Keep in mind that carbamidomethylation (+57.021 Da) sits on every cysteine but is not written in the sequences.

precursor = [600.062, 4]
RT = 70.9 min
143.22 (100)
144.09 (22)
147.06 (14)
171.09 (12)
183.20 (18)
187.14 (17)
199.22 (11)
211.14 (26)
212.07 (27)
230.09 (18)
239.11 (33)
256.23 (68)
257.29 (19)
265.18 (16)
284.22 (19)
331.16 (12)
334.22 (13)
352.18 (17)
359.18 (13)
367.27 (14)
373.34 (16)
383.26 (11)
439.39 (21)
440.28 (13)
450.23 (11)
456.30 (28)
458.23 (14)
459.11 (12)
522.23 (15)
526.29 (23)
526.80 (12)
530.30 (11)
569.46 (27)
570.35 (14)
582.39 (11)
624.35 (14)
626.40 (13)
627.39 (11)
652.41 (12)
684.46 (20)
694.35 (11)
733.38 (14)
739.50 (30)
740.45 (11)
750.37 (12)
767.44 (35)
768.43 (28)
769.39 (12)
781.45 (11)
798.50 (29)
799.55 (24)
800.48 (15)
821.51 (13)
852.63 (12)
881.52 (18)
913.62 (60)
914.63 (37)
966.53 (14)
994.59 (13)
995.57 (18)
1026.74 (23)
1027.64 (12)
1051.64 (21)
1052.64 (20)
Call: TLQDLVYDLSTSGSGSGLPLFVQ - 35%; or LDNLLLDTEGYVKIADFGLCK - 25%
Different peptides fit this precursor.
Annotated peaks, assuming the first:
mz,ion
147.06,y(1)
458.23,b(4)
652.41,b(6)-H2O
187.14,a(2)

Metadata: The digesting enzyme was trypsin. Fragmentation used: HCD. Low-resolution MS/MS; allow 0.5 m/z on fragment masses.